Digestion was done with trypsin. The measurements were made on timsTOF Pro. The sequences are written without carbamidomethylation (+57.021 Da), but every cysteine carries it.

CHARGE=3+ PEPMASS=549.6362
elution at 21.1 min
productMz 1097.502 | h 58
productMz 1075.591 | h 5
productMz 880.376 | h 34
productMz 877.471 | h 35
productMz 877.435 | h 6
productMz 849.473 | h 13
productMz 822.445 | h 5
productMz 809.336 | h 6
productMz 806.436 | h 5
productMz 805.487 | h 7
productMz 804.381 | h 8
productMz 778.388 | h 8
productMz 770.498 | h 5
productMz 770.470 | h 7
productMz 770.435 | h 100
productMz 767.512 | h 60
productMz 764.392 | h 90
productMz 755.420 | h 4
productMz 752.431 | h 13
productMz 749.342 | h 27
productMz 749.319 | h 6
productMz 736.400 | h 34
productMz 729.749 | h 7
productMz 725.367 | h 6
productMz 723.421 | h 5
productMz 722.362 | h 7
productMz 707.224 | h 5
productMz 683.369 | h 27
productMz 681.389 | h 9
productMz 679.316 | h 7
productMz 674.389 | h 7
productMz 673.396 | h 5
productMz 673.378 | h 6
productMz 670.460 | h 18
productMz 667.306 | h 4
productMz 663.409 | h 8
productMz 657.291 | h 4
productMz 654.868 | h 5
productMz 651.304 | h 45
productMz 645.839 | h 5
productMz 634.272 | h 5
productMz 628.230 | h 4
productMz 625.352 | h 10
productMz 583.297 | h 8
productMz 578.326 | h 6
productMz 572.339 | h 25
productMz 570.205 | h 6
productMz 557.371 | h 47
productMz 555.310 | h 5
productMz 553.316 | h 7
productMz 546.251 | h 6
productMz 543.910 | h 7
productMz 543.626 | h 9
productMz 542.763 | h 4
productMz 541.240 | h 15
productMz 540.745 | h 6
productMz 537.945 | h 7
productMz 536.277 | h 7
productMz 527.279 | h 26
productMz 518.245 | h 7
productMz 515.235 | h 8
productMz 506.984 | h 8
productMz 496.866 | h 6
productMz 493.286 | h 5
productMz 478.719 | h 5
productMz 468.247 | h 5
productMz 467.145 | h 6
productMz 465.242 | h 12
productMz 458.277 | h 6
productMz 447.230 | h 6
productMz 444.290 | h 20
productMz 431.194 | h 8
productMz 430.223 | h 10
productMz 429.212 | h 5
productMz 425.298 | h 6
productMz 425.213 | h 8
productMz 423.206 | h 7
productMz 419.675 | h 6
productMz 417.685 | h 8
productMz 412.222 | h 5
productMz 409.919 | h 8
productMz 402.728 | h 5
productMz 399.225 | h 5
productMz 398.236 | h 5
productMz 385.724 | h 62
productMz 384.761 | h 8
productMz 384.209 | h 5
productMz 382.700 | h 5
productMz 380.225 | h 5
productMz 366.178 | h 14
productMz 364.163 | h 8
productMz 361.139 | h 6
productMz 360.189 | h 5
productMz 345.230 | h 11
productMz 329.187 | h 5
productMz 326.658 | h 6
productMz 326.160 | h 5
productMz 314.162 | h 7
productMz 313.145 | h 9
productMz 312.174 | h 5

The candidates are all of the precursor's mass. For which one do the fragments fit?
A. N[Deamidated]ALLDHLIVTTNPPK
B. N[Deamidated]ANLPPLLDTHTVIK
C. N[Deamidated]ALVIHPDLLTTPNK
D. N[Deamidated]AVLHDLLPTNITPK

D: N[Deamidated]AVLHDLLPTNITPK.

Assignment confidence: high
Ions assigned:
326.160	b6^2
366.178	internal LHD
382.700	b7^2
385.724	y7^2
399.225	b4
465.242	internal VLHD
527.279	internal PTNIT
536.277	b5
555.310	y5-17
572.339	y5
634.272	b6-17
651.304	b6
673.396	y6
681.389	y12^2
736.400	a7
752.431	y7-18
764.392	b7
770.435	y7
877.471	b8
1075.591	b10